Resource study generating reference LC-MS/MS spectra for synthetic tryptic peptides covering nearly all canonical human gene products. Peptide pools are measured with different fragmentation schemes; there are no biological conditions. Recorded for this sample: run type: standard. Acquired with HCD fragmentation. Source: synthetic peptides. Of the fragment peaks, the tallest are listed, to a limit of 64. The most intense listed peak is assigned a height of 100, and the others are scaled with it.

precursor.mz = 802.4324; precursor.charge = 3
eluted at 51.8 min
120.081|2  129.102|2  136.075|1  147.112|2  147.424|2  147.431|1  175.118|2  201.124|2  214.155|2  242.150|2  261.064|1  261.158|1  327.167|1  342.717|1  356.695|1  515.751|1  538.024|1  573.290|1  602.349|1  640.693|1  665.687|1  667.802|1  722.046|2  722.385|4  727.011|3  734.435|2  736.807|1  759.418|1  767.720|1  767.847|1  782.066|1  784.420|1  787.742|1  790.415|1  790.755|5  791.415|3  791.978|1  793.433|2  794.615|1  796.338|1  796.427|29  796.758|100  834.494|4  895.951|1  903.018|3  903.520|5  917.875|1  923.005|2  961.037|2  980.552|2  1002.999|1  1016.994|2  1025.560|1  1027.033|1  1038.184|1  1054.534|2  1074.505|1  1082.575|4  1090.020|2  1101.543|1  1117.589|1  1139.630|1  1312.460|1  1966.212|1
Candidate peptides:
- QLDEDHSLLEALTLASARGPLR 0.60
Precursor neutral mass: 2404.275 Da
Peak labels: 175.118 (y1) | 201.124 (internal-SL) | 214.155 (a2) | 242.150 (b2) | 722.046 (y20+++) | 722.385 (y20+++ iso1) | 734.435 (y14++) | 796.427 (parent-H2O+++) | 796.758 (parent-NH3+++) | 834.494 (y16++) | 895.951 (b17-NH3++) | 903.018 (y17++) | 903.520 (y17++ iso1) | 1082.575 (y20++)